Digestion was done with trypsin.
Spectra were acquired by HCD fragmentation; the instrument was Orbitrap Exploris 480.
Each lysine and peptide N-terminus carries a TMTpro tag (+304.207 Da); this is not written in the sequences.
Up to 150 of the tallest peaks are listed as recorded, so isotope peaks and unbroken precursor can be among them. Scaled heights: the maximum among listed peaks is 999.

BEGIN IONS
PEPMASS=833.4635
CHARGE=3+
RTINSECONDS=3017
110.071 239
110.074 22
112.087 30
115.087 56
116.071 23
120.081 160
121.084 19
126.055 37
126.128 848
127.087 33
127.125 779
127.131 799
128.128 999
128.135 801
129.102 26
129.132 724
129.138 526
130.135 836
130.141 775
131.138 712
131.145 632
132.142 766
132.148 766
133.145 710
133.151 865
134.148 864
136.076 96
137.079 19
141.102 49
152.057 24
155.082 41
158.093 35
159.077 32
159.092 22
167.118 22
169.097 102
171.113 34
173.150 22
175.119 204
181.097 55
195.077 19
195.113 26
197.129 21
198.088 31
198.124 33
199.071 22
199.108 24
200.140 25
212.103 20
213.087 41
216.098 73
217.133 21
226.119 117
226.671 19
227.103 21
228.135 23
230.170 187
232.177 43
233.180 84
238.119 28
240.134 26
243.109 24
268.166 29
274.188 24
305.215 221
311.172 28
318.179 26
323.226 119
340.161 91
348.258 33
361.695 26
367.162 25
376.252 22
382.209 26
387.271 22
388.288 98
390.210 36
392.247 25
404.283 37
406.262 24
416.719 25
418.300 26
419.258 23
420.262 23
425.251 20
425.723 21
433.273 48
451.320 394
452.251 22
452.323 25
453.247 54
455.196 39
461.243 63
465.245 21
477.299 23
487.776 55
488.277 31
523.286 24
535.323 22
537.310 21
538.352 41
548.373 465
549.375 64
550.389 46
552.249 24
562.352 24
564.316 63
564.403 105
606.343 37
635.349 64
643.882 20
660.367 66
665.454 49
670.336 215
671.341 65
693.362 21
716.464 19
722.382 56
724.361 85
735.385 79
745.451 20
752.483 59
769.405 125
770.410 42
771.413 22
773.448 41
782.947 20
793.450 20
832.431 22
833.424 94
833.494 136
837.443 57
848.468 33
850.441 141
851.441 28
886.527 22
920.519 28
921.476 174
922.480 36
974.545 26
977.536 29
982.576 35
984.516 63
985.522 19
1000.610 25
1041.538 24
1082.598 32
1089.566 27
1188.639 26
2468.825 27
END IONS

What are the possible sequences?
QMASQAPAVNTLTESTLK [secure, 99%]

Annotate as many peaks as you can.
451.320 y1+
564.403 y2+
665.454 y3+
752.483 y4+
982.576 y6+
433.273 b1+
564.316 b2+
635.349 b3+
722.382 b4+
850.441 b5+
921.476 b6+
1089.566 b8+
1188.639 b9+
274.188 y2-NH3++
240.134 int APA
268.166 int PAV
382.209 int PAVN
305.215 tag ion
126.128 tag reporter
127.125 tag reporter
127.131 tag reporter
128.128 tag reporter
128.135 tag reporter
129.132 tag reporter
129.138 tag reporter
130.135 tag reporter
130.141 tag reporter
131.138 tag reporter
131.145 tag reporter
132.142 tag reporter
132.148 tag reporter
133.145 tag reporter
133.151 tag reporter
134.148 tag reporter
452.323 y1+ isotope
851.441 b5+ isotope
922.480 b6+ isotope

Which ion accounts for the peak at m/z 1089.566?
The peak at m/z 1089.566 is assigned to b8+, which represents the first 8 residues (QMASQAPA), charge 1+.

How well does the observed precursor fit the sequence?
Theoretical m/z 833.4642; mass error -0.8 ppm.

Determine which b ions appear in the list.
b1, b2, b3, b4, b5, b6, b8 and b9.